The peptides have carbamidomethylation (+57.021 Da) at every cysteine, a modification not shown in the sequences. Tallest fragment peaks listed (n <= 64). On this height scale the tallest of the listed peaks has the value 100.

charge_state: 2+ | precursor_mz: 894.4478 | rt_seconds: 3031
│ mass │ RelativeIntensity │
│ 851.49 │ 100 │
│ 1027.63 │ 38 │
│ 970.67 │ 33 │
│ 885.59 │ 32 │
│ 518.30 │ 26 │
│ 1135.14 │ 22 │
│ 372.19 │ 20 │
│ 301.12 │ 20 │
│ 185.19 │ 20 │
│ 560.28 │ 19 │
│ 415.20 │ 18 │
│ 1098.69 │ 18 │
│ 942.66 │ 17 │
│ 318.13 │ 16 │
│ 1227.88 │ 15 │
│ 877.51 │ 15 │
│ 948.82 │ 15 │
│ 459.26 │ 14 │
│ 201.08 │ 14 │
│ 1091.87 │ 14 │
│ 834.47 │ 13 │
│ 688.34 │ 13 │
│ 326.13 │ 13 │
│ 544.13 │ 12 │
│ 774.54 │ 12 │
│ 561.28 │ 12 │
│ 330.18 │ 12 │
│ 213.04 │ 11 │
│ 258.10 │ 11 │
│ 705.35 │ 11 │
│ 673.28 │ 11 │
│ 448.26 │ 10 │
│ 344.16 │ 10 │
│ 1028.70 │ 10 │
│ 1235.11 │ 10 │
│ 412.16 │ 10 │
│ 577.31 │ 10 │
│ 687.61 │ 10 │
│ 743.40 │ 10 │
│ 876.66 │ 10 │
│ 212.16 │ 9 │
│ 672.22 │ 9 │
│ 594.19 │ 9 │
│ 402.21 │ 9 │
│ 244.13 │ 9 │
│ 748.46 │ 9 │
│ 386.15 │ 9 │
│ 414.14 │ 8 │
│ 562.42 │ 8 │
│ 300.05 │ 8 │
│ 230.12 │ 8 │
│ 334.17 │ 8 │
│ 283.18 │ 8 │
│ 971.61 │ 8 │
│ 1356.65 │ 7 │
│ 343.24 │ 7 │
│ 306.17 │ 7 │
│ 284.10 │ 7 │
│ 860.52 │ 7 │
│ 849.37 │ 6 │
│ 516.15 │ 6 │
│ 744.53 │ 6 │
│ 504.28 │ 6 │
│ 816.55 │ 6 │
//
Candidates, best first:
1. QTMAEEAGPVTITGPTGK: high
Modifications: none | Molecular formula: C75H126N20O28S | Share of listed intensity explained: 37% | Precursor neutral mass: 1786.881 Da | Order not fixed by the main ion series: Q1-T2, M3-A4, P9-V10, T11-I12, P15-K18
Identified fragments: y(4) (402.21), y(5) +G (459.26), y(6) +T (560.28), y(8) +TI (774.54), y(10) +PV (970.67), y(11) +G (1027.63), y(12) +A (1098.69), y(13) +E (1227.88), y(14) +E (1356.65), b(2) +QT (230.12), b(2)-H2O (212.16), b(2)-NH3 (213.04), b(3)-H2O (343.24), b(3)-NH3 (344.16), b(4)-H2O (414.14), b(4)-NH3 (415.20), b(5)-NH3 (544.13), b(6)-H2O (672.22), b(7)-H2O (743.40), b(6)-NH3 or y(7) (673.28), parent-H2O++ (885.59), y(10) isotope (971.61), y(11) isotope (1028.70)

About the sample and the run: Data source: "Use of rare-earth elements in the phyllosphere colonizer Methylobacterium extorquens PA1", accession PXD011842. The specimen is from Methylorubrum extorquens PA1. Recorded for this sample: strain: PA1; material: bacterial cells. Protease used: trypsin. Acquisition: HCD on Orbitrap Fusion. Fragments were measured at unit resolution, so match them within 0.5 m/z.